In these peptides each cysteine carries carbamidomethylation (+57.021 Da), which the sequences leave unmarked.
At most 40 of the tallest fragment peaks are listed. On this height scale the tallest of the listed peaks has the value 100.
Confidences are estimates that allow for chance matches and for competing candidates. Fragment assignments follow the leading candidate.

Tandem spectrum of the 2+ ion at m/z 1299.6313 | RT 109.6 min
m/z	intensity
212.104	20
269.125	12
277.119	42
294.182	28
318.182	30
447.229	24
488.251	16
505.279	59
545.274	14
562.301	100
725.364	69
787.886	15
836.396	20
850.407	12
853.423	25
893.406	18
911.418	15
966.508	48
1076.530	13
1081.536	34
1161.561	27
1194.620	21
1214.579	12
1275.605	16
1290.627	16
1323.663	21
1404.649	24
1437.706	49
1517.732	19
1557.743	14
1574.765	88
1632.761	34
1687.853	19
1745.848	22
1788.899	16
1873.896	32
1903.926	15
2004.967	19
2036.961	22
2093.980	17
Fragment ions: [(212.104, "PN internal"), (269.125, "GPN internal"), (277.119, "FE internal"), (294.182, "y2"), (318.182, "b3"), (447.229, "b4"), (488.251, "y4-NH3"), (505.279, "y4"), (545.274, "y5-NH3"), (562.301, "y5"), (725.364, "y6"), (787.886, "y13++"), (836.396, "y7-NH3"), (853.423, "y7"), (893.406, "b8-H2O"), (911.418, "b8"), (966.508, "y8"), (1076.530, "y18++"), (1081.536, "y9"), (1161.561, "b10"), (1194.620, "y10"), (1214.579, "y20++"), (1275.605, "b11"), (1290.627, "p-H2O++"), (1323.663, "y11"), (1404.649, "b12"), (1437.706, "y12"), (1517.732, "b13"), (1557.743, "y13-NH3"), (1574.765, "y13"), (1632.761, "b14"), (1687.853, "y14"), (1745.848, "b15"), (1788.899, "y15"), (1873.896, "b16"), (1903.926, "y16"), (2004.967, "y17"), (2036.961, "b17"), (2093.980, "b18")]
Best match: GIFEFTDTIHNEIDLQYGPNFK, very high
Modified residues: none
Formula: C120H172N28O37
Theoretical neutral mass: 2597.2438 Da
Precursor error: +1.6 ppm
Intensity explained: 99%
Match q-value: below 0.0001
Observed mass: 2597.248 Da
Order not shown by the fragments: G1-I2, P19-N20, F21-K22

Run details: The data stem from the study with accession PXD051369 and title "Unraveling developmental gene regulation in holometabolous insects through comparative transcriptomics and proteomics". Sample species: Bombyx mori. Recorded for this sample: material: whole animal; time: pupa, day 3 post-pupation; stage: pupa. Cleavage enzyme: trypsin. Peptides were fragmented with HCD and the spectra were recorded on Orbitrap Exploris 480.